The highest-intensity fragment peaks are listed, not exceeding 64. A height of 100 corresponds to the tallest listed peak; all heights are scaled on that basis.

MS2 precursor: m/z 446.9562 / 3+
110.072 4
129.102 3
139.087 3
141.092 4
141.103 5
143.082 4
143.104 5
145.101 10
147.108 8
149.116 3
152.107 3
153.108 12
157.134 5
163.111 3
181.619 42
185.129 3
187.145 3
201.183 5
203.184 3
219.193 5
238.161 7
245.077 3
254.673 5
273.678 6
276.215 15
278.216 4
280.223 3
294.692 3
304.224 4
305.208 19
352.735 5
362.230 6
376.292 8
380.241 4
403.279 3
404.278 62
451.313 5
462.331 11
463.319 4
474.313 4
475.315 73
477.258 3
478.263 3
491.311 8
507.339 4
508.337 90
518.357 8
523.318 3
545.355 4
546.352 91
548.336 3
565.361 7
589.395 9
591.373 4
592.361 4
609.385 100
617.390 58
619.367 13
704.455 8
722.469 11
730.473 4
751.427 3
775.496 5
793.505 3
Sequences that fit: {"[iTRAQ8plex]-IQAITGK[iTRAQ8plex]": "99%"}
Modifications: an iTRAQ 8-plex tag on the N-terminus and an iTRAQ 8-plex tag on K7
Calculated mass: 1337.8492 Da
Bonds covered: 5 of 6
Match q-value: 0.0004
Peaks accounted for:
110.072 4 unknown
129.102 3 unknown
139.087 3 unknown
141.092 4 unknown
141.103 5 unknown
143.082 4 unknown
143.104 5 unknown
145.101 10 unknown
147.108 8 unknown
149.116 3 unknown
152.107 3 unknown
153.108 12 unknown
157.134 5 internal AI-CO
163.111 3 unknown
181.619 42 unknown
185.129 3 internal AI
187.145 3 unknown
201.183 5 unknown
203.184 3 unknown
219.193 5 unknown
238.161 7 unknown
245.077 3 unknown
254.673 5 y2++
273.678 6 unknown
276.215 15 unknown
278.216 4 unknown
280.223 3 unknown
294.692 3 unknown
304.224 4 unknown
305.208 19 unknown
352.735 5 y4-H2O++
362.230 6 unknown
376.292 8 unknown
380.241 4 unknown
403.279 3 unknown
404.278 62 unknown
451.313 5 y1
462.331 11 unknown
463.319 4 unknown
474.313 4 unknown
475.315 73 unknown
477.258 3 unknown
478.263 3 unknown
491.311 8 y2-NH3
507.339 4 unknown
508.337 90 y2
518.357 8 a2
523.318 3 unknown
545.355 4 unknown
546.352 91 b2
548.336 3 unknown
565.361 7 unknown
589.395 9 a3
591.373 4 y3-H2O
592.361 4 y3-NH3
609.385 100 y3
617.390 58 b3
619.367 13 unknown
704.455 8 y4-H2O
722.469 11 y4
730.473 4 b4
751.427 3 unknown
775.496 5 y5-H2O
793.505 3 y5

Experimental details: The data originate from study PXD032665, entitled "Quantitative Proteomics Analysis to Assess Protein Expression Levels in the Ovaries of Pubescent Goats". The sample was sourced from Capra hircus. Recorded for this sample: strain: Anhui white goat; material: ovary; itraq mix: prepubertal and pubertal ovaries. Proteolysis was carried out with trypsin. Data acquired on Q Exactive HF.